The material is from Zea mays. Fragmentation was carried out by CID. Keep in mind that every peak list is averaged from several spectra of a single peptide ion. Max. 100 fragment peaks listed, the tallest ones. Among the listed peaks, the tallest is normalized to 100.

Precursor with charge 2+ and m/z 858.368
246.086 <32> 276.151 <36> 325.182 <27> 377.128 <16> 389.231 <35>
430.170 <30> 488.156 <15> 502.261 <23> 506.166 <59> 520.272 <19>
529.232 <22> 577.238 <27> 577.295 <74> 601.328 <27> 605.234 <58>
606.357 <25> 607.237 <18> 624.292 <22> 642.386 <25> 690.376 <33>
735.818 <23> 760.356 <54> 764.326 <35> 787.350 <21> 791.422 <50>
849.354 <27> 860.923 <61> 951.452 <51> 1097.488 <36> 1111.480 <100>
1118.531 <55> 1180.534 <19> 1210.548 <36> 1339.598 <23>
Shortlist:
#1 GMGMEVC[Carbamidomethyl]C[Carbamidomethyl]TLGMIEK: 0.99
Modifications: carbamidomethylation on C7 and carbamidomethylation on C8 | Elemental formula: C68H118N18O23S5 | Calculated mass: 1714.7221 Da | Order taken from the database: G1-M2, E14-K15
Peak annotations: 276.151 y2 | 389.231 y3 | 520.272 y4 | 577.295 y5 | 690.376 y6 | 791.422 y7 | 951.452 y8 | 1111.480 y9 | 1210.548 y10 | 1339.598 y11 | 735.818 y12^2 | 764.326 y13^2 | 246.086 b3 | 377.128 b4 | 506.166 b5 | 605.234 b6 | 502.261 y4-18 | 488.156 b5-18 | 577.238 a6 | 849.354 parent-18^2